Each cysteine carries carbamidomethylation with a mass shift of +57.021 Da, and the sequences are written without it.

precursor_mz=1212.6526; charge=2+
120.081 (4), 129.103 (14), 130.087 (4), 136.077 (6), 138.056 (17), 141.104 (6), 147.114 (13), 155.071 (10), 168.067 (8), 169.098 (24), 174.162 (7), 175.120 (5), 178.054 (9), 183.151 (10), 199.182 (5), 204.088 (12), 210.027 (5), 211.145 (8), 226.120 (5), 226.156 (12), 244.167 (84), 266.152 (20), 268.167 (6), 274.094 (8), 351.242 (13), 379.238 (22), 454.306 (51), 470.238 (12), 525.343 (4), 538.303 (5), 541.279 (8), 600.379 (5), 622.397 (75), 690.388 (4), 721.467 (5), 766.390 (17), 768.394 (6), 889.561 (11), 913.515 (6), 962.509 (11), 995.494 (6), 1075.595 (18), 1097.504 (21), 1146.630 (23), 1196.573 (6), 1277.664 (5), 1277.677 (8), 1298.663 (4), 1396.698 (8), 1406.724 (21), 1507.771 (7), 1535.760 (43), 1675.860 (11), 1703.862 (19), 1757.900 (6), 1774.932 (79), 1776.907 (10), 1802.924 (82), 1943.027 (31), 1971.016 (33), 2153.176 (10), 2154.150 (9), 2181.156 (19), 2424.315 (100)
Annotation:
147.114 y1
244.167 y2
454.306 y4
525.343 y5
622.397 y6
721.467 y7
889.561 y9
470.238 b4
541.279 b5
766.390 b7
962.509 b9
1075.595 b10
1146.630 b11
1277.664 b12
1406.724 b13
1535.760 b14
768.394 b14(2+)
1703.862 b16
1802.924 b17
1971.016 b19
2181.156 b21
129.103 y1-18
130.087 y1-17
226.156 y2-18
1507.771 a14
1675.860 a16
1774.932 a17
1943.027 a19
2424.315 parent
141.104 internal AP-28
169.098 internal AP
183.151 internal PL-28
211.145 internal PL
226.120 internal PQ
266.152 internal PAP
268.167 internal PAV
379.238 internal PAPL
Match: RSPEAPQPVIAMEEPAVPAPLPK [high, 99%]
Modified residues: none | Monoisotopic mass: 2423.2883 Da | Error: +1.0 ppm | Matched intensity: 81% | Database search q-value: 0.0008 | Protein: Hematopoietic lineage cell-specific protein (HCLS1, P14317) | Location: 274-296 | Organism: Homo sapiens | Observed mass: 2423.291 Da | Residues whose order the peaks leave open: R1-E4, P6-Q7, P8-V9, P15-A16, P20-L21

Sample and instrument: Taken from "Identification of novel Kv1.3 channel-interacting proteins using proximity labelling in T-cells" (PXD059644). The sample was taken from Homo sapiens. Sample details: strain: Jurkat clone E6-1; material: cells; medium: RPMI-1640 with 10% FBS. Digestion enzyme: trypsin. Instrument: Q Exactive. Fragment peaks have been charge-reduced to 1+ wherever their charge could be determined.